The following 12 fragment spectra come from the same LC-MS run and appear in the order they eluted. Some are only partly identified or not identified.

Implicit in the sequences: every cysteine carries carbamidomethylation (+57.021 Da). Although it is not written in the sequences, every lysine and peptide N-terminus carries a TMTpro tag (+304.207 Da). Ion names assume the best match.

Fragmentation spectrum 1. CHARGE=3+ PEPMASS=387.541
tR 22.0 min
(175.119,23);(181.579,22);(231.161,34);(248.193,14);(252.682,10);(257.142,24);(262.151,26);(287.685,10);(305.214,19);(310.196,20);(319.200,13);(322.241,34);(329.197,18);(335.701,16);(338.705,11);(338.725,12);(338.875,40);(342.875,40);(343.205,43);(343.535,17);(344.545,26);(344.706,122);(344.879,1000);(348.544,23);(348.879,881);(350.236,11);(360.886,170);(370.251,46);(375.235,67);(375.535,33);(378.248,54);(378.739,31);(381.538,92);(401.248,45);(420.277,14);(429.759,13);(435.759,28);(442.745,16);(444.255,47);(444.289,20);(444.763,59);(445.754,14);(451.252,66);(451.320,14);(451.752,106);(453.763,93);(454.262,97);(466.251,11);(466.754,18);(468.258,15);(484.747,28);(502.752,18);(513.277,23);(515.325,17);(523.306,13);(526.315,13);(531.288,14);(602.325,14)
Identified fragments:
- 175.119: y1 +R
- 262.151: y2 +S
- 375.235: y3 +L
- 231.161: b1²⁺ +R
- 310.196: b3²⁺ +AS
- 444.255: y4-H3PO4
- 531.288: y5-H3PO4
- 602.325: y6-H3PO4
- 515.325: b2-NH3
- 344.706: b4-H3PO4²⁺
- 401.248: b5-H3PO4²⁺
- 444.763: b6-H3PO4²⁺
- 484.747: b6-H2O²⁺
- 381.538: parent-H2O³⁺
- 305.214: cleaved tag
Interpretation: RASS(+79.97)LSR - 0.90
Modifications: phosphorylation on S4; Observed mass: 1159.601 Da; Stretches of unproven order: A2-S3

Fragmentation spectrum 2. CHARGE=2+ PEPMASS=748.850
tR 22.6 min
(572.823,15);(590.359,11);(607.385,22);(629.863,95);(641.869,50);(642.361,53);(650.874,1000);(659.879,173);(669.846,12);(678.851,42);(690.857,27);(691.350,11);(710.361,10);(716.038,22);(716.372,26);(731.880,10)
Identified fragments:
- 590.359: b2 +ER
- 642.361: y5-H3PO4
Interpretation: ERS(+79.97)LS(+79.97)RER - 0.70; or none of these - 0.30
Observed mass: 1495.685 Da

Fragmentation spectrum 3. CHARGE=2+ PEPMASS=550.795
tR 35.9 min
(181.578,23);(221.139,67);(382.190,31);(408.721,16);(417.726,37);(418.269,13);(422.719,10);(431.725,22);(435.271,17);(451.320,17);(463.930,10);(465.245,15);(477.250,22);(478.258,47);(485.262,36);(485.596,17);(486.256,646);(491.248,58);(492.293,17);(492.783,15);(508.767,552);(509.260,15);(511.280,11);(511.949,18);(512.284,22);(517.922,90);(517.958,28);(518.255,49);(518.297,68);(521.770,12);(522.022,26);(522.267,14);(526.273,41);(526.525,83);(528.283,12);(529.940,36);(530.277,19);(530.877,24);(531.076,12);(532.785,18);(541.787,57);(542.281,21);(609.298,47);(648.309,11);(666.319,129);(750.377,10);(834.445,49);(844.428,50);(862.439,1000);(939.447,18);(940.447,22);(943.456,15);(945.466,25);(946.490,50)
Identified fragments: no assignments
Interpretation: unassigned
Observed mass: 1099.575 Da

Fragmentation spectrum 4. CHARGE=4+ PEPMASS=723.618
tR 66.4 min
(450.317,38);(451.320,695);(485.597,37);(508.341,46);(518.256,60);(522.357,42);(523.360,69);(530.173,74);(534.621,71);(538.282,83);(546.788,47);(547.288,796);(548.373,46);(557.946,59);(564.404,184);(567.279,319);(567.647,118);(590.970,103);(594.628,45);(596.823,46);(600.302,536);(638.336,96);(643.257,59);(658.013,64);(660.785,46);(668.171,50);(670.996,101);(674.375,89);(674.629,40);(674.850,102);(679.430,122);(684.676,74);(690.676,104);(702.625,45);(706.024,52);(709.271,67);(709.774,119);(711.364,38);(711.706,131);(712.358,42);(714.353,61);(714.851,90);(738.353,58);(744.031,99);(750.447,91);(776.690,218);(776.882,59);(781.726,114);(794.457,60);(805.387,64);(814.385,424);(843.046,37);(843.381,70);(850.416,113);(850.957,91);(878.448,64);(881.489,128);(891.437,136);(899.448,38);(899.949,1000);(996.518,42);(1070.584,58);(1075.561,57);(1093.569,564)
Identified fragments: no assignments
Interpretation: unknown
Observed mass: 2890.443 Da

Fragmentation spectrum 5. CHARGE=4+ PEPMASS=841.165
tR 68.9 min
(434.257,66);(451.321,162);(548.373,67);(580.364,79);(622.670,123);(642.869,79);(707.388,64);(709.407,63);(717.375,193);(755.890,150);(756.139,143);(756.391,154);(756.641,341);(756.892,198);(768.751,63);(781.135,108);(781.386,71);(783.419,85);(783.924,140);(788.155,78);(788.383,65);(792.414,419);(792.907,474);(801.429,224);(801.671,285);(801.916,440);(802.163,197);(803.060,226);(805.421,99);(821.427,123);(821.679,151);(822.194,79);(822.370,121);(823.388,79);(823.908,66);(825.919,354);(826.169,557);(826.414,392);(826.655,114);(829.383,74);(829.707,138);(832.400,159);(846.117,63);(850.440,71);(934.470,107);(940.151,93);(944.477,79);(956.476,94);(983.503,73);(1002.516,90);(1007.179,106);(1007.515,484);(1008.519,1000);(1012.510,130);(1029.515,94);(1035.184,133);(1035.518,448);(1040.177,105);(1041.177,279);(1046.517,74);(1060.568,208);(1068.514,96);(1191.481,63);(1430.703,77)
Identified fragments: no assignments
Interpretation: none found
Observed mass: 3360.631 Da

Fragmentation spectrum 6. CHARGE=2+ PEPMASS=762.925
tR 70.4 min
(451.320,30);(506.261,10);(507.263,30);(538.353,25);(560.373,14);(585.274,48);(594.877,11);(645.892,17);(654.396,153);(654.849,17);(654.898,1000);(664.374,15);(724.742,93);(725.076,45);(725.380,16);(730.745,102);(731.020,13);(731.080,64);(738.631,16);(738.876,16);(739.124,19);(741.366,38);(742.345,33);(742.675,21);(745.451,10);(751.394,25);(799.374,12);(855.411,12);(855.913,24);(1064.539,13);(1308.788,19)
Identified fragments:
- 451.320: y1 +K
- 538.353: y2 +S
- 1064.539: y6
- 560.373: b2 +RV
Interpretation: RVLM(+15.99)S(+79.97)SK - 0.60; or none of these - 0.40
Observed mass: 1523.835 Da

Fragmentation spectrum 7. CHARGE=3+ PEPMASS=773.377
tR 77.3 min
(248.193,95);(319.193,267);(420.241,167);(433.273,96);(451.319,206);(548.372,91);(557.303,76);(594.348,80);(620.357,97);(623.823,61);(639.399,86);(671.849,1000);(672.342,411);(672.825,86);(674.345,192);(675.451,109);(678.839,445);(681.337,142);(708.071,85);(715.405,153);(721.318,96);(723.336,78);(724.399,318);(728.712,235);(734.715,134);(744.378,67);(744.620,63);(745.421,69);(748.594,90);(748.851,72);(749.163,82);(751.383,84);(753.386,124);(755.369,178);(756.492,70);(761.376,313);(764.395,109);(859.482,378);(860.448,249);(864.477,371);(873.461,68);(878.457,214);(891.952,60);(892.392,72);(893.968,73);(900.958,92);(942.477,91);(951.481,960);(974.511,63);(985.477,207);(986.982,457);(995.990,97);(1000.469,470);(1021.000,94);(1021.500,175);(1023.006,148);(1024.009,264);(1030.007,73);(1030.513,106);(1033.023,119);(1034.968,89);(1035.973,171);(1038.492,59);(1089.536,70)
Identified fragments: no assignments
Interpretation: no peptide assigned
Observed mass: 2317.109 Da

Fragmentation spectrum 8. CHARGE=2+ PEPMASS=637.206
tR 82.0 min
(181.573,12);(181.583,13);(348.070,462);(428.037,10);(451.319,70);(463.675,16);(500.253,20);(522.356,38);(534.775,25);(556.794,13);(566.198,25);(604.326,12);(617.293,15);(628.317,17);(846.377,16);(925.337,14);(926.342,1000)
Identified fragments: no assignments
Interpretation: no peptide assigned
Observed mass: 1272.397 Da

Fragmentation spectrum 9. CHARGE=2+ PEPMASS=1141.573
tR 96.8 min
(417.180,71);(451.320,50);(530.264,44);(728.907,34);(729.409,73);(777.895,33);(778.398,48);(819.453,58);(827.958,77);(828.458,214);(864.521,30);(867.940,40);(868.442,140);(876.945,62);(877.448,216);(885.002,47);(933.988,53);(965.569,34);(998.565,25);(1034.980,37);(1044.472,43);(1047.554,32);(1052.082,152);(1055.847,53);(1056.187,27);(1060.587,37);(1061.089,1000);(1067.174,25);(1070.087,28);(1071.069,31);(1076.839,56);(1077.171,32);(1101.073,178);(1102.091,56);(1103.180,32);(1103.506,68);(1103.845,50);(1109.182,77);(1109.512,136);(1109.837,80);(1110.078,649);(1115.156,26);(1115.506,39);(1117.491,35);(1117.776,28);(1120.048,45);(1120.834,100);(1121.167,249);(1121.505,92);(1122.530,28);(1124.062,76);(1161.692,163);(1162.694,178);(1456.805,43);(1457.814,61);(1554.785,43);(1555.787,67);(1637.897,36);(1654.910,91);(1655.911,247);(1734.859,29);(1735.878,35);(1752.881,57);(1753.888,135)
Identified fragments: no assignments
Interpretation: none found
Observed mass: 2281.131 Da

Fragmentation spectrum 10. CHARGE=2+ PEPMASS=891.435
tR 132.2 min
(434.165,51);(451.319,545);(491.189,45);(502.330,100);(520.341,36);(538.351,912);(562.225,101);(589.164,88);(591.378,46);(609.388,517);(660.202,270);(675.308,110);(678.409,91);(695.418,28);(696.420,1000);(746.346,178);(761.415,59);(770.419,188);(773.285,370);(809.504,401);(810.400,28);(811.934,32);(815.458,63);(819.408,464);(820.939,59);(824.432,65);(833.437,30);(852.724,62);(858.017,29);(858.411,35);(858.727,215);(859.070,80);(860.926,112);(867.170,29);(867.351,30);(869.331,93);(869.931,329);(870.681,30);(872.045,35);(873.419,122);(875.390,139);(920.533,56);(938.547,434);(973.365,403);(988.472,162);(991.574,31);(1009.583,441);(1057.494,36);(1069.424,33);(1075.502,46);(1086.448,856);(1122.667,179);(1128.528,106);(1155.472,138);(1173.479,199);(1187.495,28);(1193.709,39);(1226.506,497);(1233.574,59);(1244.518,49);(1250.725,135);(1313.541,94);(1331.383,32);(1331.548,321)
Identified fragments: no assignments
Interpretation: no peptide assigned
Observed mass: 1780.855 Da

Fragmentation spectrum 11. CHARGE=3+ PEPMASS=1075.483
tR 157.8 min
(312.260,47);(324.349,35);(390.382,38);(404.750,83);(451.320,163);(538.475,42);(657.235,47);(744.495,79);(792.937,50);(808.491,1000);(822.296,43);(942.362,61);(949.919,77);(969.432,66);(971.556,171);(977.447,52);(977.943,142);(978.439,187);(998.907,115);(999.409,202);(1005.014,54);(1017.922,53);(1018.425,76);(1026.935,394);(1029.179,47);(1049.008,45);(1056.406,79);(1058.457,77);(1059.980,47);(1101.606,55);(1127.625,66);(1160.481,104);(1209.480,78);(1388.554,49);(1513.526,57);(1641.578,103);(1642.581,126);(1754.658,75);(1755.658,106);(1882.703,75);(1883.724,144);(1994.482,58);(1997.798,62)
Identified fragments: no assignments
Interpretation: no reliable match
Observed mass: 3223.427 Da

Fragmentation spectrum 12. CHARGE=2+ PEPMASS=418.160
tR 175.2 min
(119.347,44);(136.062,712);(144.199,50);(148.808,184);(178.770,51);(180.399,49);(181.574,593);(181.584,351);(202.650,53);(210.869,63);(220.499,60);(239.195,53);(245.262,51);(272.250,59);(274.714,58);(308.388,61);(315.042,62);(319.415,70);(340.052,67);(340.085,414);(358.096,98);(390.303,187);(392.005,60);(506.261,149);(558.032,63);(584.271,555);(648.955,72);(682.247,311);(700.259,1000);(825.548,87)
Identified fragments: no assignments
Interpretation: none found
Observed mass: 834.305 Da

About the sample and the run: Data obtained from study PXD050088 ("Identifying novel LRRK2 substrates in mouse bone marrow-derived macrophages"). Material from Mus musculus was analysed. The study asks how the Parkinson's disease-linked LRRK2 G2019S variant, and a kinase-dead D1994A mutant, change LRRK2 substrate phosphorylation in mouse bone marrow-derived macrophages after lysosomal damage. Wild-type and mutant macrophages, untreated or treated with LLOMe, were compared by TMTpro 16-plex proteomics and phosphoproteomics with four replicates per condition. Conditions of this sample: material: bone marrow-derived macrophages. The proteins underwent trypsin digestion. Mass spectrometer Orbitrap Eclipse, fragmentation CID.